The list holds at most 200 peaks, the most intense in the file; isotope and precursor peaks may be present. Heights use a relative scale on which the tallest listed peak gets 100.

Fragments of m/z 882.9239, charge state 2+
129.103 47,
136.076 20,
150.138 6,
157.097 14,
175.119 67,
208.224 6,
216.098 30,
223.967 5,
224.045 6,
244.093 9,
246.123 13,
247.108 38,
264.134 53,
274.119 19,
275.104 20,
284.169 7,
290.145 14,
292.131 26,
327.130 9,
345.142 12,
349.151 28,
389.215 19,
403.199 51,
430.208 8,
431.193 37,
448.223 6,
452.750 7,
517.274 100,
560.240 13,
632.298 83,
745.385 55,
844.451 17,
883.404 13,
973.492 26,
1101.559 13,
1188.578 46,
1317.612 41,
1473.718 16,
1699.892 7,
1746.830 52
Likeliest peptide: QYGVESQEVLN[Deamidated]QVDR, fairly confident
Chemical formula: C74H117N21O29
Theoretical neutral mass: 1763.8326 Da
Cleavages seen: 13 of 14
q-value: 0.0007
Protein: Protein YukE (yukE, C0SP85)
Protein's organism: Bacillus subtilis
Residues the ladder does not order: Q1-Y2
Annotated peaks: 129.103 GV-CO internal | 136.076 imm Y | 157.097 GV internal | 175.119 y1+ | 216.098 SQ internal | 244.093 N[Deamidated]Q internal | 264.134 a2+ | 274.119 b2-H2O+ | 275.104 b2-NH3+ | 290.145 y2+ | 292.131 b2+ | 327.130 ESQ-H2O internal | 345.142 ESQ internal | 349.151 b3+ | 389.215 y3+ | 430.208 b4-H2O+ | 431.193 b4-NH3+ | 448.223 b4+ | 517.274 y4+ | 560.240 b5-NH3+ | 632.298 y5+ | 745.385 y6+ | 844.451 y7+ | 973.492 y8+ | 1101.559 y9+ | 1188.578 y10+ | 1317.612 y11+ | 1473.718 y13+

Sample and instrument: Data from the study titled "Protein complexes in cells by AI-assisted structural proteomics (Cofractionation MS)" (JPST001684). Biological source: Bacillus subtilis subsp. subtilis str. 168. The sample: strain: 168. Digested with trypsin. Note that the instrument was Q Exactive.